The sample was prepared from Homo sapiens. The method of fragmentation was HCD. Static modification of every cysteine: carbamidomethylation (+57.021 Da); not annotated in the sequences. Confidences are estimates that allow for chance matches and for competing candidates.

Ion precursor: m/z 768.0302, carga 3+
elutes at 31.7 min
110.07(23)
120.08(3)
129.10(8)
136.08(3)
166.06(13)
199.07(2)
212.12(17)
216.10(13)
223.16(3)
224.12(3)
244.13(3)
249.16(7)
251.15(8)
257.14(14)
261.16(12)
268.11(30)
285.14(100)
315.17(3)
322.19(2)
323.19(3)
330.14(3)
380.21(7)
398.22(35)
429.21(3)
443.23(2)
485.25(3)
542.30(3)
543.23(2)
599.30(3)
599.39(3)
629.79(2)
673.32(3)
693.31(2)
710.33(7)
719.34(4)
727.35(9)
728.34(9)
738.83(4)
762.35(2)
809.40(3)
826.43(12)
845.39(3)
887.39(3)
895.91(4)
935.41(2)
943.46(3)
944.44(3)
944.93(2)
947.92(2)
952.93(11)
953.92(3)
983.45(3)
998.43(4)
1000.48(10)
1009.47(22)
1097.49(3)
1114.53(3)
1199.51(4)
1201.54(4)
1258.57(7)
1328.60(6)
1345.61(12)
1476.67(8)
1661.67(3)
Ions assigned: 261.16 y(2); 485.25 y(4); 599.30 y(5); 728.34 y(6); 943.46 y(8); 1000.48 y(9); 1114.53 y(10); 1201.54 y(11); 1258.57 y(12); 629.79 y(12) 2+; 1345.61 y(13); 673.32 y(13) 2+; 1476.67 y(14); 738.83 y(14) 2+; 845.39 y(16) 2+; 895.91 y(17) 2+; 1009.47 y(19) 2+; 285.14 b(2); 398.22 b(3); 727.35 b(6); 826.43 b(7); 952.93 b(18) 2+; 129.10 y(1)-H2O; 244.13 y(2)-NH3; 983.45 y(9)-NH3; 1097.49 y(10)-NH3; 1328.60 y(13)-NH3; 887.39 y(17)-NH3 2+; 380.21 b(3)-H2O; 710.33 b(6)-NH3; 809.40 b(7)-NH3; 257.14 a(2); 762.35 p-NH3 3+; 216.10 int(NT); 223.16 int(HL-CO); 251.15 int(HL); 315.17 int(TNV); 330.14 int(NTN); 429.21 int(NTNV); 443.23 int(LNTN); 110.07 immonium H; 120.08 immonium F
Sequence: FHLNTNVMSGSNGSKENSHNK [very strong]